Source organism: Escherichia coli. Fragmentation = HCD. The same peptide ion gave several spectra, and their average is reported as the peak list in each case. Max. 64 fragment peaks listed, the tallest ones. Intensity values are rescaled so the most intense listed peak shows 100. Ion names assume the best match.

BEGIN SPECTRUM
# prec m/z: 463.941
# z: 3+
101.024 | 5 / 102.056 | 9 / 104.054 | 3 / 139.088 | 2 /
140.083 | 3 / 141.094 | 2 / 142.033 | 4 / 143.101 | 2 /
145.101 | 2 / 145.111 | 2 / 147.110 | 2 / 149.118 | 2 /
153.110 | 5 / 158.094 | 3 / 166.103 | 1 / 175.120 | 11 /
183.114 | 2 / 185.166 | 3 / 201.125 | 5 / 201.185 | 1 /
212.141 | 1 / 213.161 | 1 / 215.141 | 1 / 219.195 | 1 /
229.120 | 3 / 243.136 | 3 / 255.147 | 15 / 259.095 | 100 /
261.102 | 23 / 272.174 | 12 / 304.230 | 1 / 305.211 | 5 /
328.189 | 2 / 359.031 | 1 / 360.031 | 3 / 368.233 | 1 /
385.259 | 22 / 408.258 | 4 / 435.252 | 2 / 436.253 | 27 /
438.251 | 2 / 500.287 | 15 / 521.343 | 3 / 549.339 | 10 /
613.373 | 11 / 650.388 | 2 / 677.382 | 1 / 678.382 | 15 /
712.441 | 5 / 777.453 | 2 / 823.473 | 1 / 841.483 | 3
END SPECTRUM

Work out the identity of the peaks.
102.056: E immonium
104.054: M immonium
158.094: y1-NH3
175.120: y1
185.166: int(VL-CO)
201.125: int(EV-CO)
213.161: int(VL)
215.141: int(LE-CO)
229.120: int(EV)
243.136: int(LE)
255.147: y2-NH3
272.174: y2
305.211: whole tag
328.189: int(VLD)
368.233: y3-NH3
385.259: y3
408.258: a1
436.253: b1
500.287: y4
521.343: a2
549.339: b2
613.373: y5
650.388: a3
678.382: b3
712.441: y6
777.453: b4
823.473: y7-H2O
841.483: y7

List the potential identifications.
[iTRAQ8plex]-MLEVLDIPR (very high)